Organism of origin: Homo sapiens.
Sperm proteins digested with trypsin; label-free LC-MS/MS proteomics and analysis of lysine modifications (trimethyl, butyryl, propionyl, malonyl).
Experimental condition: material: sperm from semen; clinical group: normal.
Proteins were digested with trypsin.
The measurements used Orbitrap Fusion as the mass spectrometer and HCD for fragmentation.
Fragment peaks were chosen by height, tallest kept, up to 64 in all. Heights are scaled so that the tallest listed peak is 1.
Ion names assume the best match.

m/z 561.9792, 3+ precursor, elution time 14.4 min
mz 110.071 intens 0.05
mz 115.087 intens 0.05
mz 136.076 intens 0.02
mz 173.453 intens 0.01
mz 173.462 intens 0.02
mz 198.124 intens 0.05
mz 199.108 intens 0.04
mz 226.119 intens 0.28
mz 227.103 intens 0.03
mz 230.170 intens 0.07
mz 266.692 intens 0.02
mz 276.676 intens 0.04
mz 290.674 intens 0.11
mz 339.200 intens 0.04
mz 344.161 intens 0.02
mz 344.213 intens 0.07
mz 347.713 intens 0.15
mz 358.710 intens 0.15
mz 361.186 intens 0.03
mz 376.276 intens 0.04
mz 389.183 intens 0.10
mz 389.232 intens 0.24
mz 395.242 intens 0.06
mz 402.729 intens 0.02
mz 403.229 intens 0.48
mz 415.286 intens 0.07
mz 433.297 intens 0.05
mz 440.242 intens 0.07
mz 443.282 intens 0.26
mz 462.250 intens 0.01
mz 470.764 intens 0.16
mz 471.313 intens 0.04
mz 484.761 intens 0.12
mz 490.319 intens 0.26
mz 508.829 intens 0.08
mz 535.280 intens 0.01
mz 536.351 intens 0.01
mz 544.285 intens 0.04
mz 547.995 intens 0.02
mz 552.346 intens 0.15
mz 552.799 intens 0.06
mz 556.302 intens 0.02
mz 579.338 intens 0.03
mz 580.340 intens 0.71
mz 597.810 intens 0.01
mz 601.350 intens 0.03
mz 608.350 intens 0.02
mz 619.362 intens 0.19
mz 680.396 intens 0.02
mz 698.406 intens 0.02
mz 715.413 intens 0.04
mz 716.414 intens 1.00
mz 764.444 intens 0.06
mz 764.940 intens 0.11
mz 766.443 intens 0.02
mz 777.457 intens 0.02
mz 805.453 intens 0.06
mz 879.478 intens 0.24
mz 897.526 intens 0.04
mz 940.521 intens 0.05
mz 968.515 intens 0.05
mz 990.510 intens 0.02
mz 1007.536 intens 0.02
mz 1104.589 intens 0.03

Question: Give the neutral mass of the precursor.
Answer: Evaluating 3 × (m/z − 1.00728) gives 1682.916 Da.

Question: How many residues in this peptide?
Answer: It contains 11 residues.

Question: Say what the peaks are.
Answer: 376.276 y_1 +K[TMT6plex] | 433.297 y_2 +G | 490.319 y_3 +G | 619.362 y_4 +E | 716.414 y_5 +P | 358.710 y_5²⁺ | 879.478 y_6 +Y | 440.242 y_6²⁺ | 1007.536 y_7 +Q | 1104.589 y_8 +P | 552.799 y_8²⁺ | 344.213 b_1 +[TMT6plex]-N | 443.282 b_2 +V | 580.340 b_3 +H | 290.674 b_3²⁺ | 339.200 b_4²⁺ +P | 805.453 b_5 +Q | 403.229 b_5²⁺ | 968.515 b_6 +Y | 484.761 b_6²⁺ | 597.810 b_8²⁺ +PE | 601.350 y_4-H2O | 698.406 y_5-H2O | 990.510 y_7-NH3 | 544.285 y_8-NH3²⁺ | 415.286 a_2 | 552.346 a_3 | 777.457 a_5 | 940.521 a_6 | 556.302 p-NH3³⁺ | 198.124 PQ-CO internal | 199.108 PE-CO internal | 226.119 PQ internal | 227.103 PE internal | 389.183 PQY internal | 110.071 imm(H) | 136.076 imm(Y) | 230.170 intact tag

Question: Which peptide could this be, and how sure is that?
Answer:
1) [TMT6plex]-NVHPQYPEGGK[TMT6plex] [0.99]